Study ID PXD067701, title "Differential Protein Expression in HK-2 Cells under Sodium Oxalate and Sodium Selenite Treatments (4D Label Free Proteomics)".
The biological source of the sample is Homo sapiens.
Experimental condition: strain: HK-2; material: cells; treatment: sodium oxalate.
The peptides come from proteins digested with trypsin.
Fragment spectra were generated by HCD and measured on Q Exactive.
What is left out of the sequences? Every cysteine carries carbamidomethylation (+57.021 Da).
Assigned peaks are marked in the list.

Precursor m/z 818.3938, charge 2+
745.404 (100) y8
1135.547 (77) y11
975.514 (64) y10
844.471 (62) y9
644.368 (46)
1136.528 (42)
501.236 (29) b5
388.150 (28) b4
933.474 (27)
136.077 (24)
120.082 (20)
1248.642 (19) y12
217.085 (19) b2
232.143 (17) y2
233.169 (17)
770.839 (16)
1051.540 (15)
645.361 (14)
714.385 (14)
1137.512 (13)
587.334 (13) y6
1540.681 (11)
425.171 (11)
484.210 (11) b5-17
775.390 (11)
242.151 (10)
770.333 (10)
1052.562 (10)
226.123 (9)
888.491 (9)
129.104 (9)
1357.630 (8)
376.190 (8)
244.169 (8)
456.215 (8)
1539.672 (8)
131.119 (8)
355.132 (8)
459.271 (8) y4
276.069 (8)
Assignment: DTGNLCMVTGGANLGR - 0.99
Chemical formula: C64H110N22O24S2
Precursor error: +13.8 ppm
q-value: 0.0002
Protein's organism: Homo sapiens
Cleavage: one end was not made by the enzyme
Order not fixed by the main ion series: D1-T2, G3-N4, T9-G10, G11-A12, N13-L14, G15-R16